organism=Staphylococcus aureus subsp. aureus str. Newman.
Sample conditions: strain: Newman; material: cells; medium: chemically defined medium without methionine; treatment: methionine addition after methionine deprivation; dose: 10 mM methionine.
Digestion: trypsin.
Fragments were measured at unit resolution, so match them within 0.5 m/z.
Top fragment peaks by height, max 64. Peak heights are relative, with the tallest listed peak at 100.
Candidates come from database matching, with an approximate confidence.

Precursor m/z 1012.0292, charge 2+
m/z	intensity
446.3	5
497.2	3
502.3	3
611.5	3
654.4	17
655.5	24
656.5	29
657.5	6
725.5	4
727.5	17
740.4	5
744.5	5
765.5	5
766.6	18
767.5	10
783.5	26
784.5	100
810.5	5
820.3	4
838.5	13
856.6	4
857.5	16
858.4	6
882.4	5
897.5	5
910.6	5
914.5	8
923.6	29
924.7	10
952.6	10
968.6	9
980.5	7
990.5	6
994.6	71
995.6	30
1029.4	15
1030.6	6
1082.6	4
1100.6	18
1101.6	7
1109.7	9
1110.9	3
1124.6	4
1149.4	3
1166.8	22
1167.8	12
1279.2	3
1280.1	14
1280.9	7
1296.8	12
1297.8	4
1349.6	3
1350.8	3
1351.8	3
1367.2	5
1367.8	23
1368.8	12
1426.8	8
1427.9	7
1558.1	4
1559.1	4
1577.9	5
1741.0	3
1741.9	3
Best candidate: K[Label:13C(6)15N(2)]AEEMFLGDAPVAPIYQK[Label:13C(6)15N(2)]
Match confidence: confident
Modified residues: a heavy SILAC label on K1 and a heavy SILAC label on K18
Elemental formula: C80[13C]12H143N17[15N]4O27S
Monoisotopic mass: 2022.0467 Da
Explained intensity: 57%
Bond coverage: 11 of 17
Order not shown by the fragments: K1-E4, P11-V12, P14-I15, Q17-K18
Ion assignments:
  446.3 y3+
  656.5 y5+
  727.5 y6+
  923.6 y8+
  994.6 y9+
  1109.7 y10+
  1166.8 y11+
  1426.8 y13+
  1558.1 y14+
  744.5 b6+
  857.5 b7+
  914.5 b8+
  1029.4 b9+
  1100.6 b10+
  1296.8 b12+
  1367.8 b13+
  1577.9 b15+
  1741.0 b16+
  897.5 b8-NH3+
  1082.6 b10-H2O+
  1350.8 b13-NH3+
  657.5 y5+ M+1
  858.4 b7+ M+1
  924.7 y8+ M+1
  995.6 y9+ M+1
  1030.6 b9+ M+1
  1101.6 b10+ M+1
  1110.9 y10+ M+1
  1167.8 y11+ M+1
  1297.8 b12+ M+1
  1351.8 b13-NH3+ M+1
  1368.8 b13+ M+1
  1427.9 y13+ M+1
  1559.1 y14+ M+1
  1741.9 b16+ M+1